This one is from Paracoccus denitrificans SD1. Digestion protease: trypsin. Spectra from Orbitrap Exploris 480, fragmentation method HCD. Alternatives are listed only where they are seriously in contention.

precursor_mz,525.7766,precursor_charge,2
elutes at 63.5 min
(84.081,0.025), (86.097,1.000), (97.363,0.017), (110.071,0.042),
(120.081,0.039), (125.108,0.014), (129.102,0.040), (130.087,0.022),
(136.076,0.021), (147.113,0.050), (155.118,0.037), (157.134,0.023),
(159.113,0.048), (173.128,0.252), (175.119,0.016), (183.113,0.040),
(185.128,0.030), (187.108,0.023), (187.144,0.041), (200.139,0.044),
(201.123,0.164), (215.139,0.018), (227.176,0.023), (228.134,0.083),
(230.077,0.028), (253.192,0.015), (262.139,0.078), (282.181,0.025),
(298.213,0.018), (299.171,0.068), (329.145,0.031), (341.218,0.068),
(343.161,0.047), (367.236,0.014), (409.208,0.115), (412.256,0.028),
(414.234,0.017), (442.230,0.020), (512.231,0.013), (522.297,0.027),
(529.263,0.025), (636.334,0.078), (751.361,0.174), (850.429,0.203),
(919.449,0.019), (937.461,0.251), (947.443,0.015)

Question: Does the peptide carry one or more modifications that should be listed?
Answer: No, there is none to report.

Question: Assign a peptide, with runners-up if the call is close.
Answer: LSVDNLFDK, secure, 99%

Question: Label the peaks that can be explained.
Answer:
84.081	imm(K-NH3)
86.097	imm(L/I)
120.081	imm(F)
129.102	y1-H2O+
130.087	y1-NH3+
147.113	y1+
159.113	internal-SV-CO
173.128	a2+
183.113	b2-H2O+
187.108	internal-SV
200.139	internal-NL-CO
201.123	b2+
228.134	internal-NL
230.077	internal-DN
262.139	y2+
282.181	b3-H2O+
329.145	internal-VDN
343.161	internal-DNL
409.208	y3+
442.230	internal-VDNL
512.231	b5-NH3+
522.297	y4+
529.263	b5+
636.334	y5+
751.361	y6+
850.429	y7+
919.449	y8-H2O+
937.461	y8+

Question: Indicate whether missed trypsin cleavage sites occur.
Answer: None present.

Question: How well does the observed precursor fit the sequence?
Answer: The theoretical m/z is 525.7769, which gives an error of -0.6 ppm.

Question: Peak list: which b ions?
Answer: b2 and b5.